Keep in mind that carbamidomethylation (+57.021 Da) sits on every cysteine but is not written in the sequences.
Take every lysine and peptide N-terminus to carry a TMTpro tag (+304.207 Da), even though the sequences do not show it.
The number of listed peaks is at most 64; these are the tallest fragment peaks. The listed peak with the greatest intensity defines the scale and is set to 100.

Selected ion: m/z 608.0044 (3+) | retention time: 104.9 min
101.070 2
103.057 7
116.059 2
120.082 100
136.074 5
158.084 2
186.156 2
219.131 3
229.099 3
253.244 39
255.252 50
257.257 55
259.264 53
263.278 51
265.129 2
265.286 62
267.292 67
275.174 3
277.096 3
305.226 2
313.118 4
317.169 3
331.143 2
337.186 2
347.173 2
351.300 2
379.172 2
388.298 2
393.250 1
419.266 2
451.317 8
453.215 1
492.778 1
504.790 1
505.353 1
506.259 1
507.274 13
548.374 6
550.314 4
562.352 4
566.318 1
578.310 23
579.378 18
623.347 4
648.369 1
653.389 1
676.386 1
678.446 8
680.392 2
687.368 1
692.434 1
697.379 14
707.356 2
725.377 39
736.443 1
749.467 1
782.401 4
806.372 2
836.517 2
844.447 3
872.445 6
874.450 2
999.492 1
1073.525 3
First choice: SDAFFNSAVQK (confident)
Mods: only the fixed ones; Elemental formula: C70[13C]14H130N16[15N]4O24; Explained intensity: 34%; Precursor neutral mass: 1820.991 Da; Cleavage: one end was not made by the enzyme; Order not shown by the fragments: S1-D2
Assignments:
  451.317 y1
  579.378 y2
  678.446 y3
  836.517 y5
  507.274 b2
  578.310 b3
  725.377 b4
  872.445 b5
  1073.525 b7
  562.352 y2-NH3
  550.314 a3
  697.379 a4
  844.447 a5
  101.070 Q immonium
  120.082 F immonium

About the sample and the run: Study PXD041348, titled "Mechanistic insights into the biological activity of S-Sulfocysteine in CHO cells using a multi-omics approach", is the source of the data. Material from Cricetulus griseus was analysed. Experimental condition: run type: fraction series; strain: CHO-K1 GS; material: cells; extract: tryptic peptides, high pH reversed-phase fraction; fraction: fraction 3. Proteolysis: trypsin. The peptides were measured on timsTOF Pro.